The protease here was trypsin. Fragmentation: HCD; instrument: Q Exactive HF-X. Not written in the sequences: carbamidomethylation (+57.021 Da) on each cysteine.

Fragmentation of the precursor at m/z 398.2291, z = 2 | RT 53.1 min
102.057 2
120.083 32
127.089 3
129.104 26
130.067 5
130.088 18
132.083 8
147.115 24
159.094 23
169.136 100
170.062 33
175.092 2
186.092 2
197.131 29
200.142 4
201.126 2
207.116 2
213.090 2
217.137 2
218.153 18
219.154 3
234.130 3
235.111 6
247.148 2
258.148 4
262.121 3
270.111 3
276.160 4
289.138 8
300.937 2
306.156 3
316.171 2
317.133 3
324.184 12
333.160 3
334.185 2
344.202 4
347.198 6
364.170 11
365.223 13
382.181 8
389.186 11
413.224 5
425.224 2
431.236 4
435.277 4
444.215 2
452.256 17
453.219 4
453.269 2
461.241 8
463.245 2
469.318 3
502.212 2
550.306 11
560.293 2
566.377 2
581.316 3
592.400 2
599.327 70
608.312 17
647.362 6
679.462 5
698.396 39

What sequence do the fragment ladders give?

From precursor m/z 398.2291 and charge 2+, the neutral mass comes to 794.444 Da.

y ions, from the C-terminus, starting at water plus a proton (19.018):
y1 147.115: +128.097 = K
y2 218.153: +71.038 = A
y3 365.223: +147.070 = F
y4 452.256: +87.033 = S
y5 599.327: +147.071 = F
y6 698.396: +99.069 = V
From the final y ion to the whole peptide (MH+): 97.05 = P

b ladder from the N-terminus, baseline proton = 1.007:
b2 197.131: +196.124 = a gap (could be P + V, in either order)
b3 344.202: +147.071 = F
b4 431.236: +87.034 = S
Difference between MH+ less water and the last b ion: 346.20 = a gap of unknown composition

matched_peptide = PVFSFAK; calculated_mass = 794.433 Da.

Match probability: 0.99
Peak labels: 120.083 F immonium | 129.104 y1-H2O | 130.088 y1-NH3 | 147.115 y1 | 169.136 a2 | 197.131 b2 | 200.142 y2-H2O | 201.126 y2-NH3 | 207.116 internal-FS-CO | 218.153 y2 | 219.154 internal-VF-CO | 235.111 internal-FS | 247.148 internal-VF | 344.202 b3 | 364.170 internal-FSF-H2O | 365.223 y3 | 382.181 internal-FSF | 413.224 b4-H2O | 431.236 b4 | 452.256 y4 | 453.219 internal-FSFA | 560.293 b5-H2O | 581.316 y5-H2O | 599.327 y5 | 698.396 y6